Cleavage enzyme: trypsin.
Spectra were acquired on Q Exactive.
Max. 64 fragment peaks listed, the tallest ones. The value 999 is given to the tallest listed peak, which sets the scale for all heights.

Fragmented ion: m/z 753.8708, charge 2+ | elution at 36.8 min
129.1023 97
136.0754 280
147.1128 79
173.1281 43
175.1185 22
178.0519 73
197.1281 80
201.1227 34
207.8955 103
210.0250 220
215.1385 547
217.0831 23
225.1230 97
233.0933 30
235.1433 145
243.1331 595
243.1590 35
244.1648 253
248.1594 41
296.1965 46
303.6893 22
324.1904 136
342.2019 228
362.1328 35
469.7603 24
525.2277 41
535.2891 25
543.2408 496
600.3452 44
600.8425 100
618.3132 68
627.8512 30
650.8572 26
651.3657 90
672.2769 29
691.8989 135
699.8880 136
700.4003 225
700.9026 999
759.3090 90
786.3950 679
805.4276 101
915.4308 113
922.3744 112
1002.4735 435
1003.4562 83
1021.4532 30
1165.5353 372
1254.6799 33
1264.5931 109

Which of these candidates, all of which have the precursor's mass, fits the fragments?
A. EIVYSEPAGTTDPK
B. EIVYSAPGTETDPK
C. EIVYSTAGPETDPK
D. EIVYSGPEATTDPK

Best fit: A

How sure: secure
Peak assignments: {"y1-H2O": 129.10, "immonium Y": 136.08, "y1": 147.11, "a2": 215.14, "internal SE": 217.08, "b2-H2O": 225.12, "b2": 243.13, "y2": 244.16, "b3-H2O": 324.19, "b3": 342.20, "internal PAGTTD": 543.24, "y6": 618.31, "y8": 786.40, "y9": 915.43, "y10": 1002.47, "y11": 1165.54, "y12": 1264.59}